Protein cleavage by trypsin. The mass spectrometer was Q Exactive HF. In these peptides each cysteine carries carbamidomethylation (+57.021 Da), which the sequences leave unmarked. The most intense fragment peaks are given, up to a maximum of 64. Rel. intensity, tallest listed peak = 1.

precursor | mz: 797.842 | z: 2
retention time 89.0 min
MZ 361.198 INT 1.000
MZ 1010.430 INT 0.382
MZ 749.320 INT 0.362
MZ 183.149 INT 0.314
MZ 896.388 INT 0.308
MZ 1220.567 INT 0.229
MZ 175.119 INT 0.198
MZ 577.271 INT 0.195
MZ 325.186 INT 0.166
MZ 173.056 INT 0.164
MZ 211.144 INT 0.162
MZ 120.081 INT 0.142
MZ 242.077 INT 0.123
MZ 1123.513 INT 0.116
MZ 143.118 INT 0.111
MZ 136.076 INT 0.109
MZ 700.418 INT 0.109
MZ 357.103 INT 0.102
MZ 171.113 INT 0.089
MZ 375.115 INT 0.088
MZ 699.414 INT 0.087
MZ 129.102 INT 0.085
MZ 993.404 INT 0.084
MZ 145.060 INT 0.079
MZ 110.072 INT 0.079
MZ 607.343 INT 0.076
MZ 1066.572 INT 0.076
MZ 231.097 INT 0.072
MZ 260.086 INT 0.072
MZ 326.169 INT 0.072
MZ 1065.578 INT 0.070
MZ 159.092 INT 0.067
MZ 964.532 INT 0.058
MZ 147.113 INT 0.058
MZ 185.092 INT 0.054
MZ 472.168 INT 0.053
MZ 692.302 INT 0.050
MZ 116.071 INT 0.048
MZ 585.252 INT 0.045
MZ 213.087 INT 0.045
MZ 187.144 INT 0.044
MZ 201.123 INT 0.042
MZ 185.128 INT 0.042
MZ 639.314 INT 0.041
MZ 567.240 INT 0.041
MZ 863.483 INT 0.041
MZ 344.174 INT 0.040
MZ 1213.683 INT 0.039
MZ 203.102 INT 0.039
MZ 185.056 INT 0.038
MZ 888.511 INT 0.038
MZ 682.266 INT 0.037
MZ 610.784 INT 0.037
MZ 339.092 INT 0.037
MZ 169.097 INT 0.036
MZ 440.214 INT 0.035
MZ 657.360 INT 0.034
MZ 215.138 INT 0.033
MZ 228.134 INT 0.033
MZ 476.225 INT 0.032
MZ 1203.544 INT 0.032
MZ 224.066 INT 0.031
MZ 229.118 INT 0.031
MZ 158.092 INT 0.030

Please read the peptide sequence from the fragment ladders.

The precursor ion at m/z 797.842 carries charge 2+, so its neutral mass is 1593.669 Da.

The y series goes from the C-terminus, and its starting value is water plus a proton (19.018):
y1 175.119: +156.101 = R
y2 361.198: +186.079 = W
y3 476.225: +115.027 = D
y4 577.271: +101.046 = T
y5 692.302: +115.031 = D
y6 749.320: +57.018 = G
y7 896.388: +147.068 = F
y8 1010.430: +114.042 = N
y9 1123.513: +113.083 = L/I
y10 1220.567: +97.054 = P
From the final y ion to the full peptide (MH+): 374.11 = a gap, left open

b ions in order from the N-terminus, measured from a proton (1.007):
b2 173.056: +172.049 = a gap (could be D + G, in either order)
b3 260.086: +87.030 = S
b4 375.115: +115.029 = D
b5 472.168: +97.053 = P
b6 585.252: +113.084 = L/I

Sequence with mass gaps: [172.049]SDPLNFGDTDWR. Any L could be I.

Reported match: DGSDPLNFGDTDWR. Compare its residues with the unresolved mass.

172.049 = DG (calculated 172.048)
Total: 1593.670 Da calculated, 1593.669 Da from the precursor.

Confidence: 0.99
Assigned peaks:
| m/z | ion |
|---|---|
| 175.119 | y1 |
| 361.198 | y2 |
| 476.225 | y3 |
| 577.271 | y4 |
| 692.302 | y5 |
| 749.320 | y6 |
| 896.388 | y7 |
| 1010.430 | y8 |
| 1123.513 | y9 |
| 1220.567 | y10 |
| 610.784 | y10(2+) |
| 173.056 | b2 |
| 260.086 | b3 |
| 375.115 | b4 |
| 472.168 | b5 |
| 585.252 | b6 |
| 158.092 | y1-NH3 |
| 344.174 | y2-NH3 |
| 993.404 | y8-NH3 |
| 1203.544 | y10-NH3 |
| 242.077 | b3-H2O |
| 357.103 | b4-H2O |
| 567.240 | b6-H2O |
| 682.266 | b7-NH3 |
| 145.060 | a2 |
| 183.149 | int. PL-CO |
| 185.092 | int. DP-CO |
| 211.144 | int. PL |
| 213.087 | int. DP |
| 228.134 | int. LN |
| 325.186 | int. PLN |
| 326.169 | int. DPL |
| 440.214 | int. DPLN |
| 120.081 | F immonium |
| 159.092 | W immonium |